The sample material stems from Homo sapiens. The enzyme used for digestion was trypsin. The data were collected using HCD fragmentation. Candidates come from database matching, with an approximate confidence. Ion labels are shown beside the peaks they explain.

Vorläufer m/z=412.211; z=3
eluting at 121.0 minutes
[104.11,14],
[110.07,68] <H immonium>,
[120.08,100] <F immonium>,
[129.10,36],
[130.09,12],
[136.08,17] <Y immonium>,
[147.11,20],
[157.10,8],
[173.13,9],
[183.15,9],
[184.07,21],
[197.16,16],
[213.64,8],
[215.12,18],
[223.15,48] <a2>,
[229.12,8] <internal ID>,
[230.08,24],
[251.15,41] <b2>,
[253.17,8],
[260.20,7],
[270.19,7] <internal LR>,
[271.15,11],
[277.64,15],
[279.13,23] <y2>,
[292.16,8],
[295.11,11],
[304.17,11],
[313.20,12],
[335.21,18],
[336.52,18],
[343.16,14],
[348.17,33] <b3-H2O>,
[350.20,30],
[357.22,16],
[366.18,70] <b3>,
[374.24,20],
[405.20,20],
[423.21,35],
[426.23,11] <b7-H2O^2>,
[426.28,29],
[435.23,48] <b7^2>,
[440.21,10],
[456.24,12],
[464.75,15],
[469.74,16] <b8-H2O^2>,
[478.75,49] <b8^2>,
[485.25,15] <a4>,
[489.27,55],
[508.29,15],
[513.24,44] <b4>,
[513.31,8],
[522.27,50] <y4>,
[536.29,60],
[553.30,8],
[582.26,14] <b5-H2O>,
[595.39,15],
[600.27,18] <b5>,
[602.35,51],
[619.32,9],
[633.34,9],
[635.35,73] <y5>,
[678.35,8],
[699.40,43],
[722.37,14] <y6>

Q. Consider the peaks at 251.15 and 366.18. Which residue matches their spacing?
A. The two peaks differ by 115.03; this matches aspartate (D), residue mass 115.03.

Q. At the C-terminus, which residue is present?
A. Tyrosine, symbol Y.

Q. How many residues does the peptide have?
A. It contains 10 residues.

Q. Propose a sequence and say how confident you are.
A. HIDFSLRSPY 99%

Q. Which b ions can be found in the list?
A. b2, b3, b4, b5, b7 and b8.

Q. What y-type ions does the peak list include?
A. y2, y4, y5 and y6.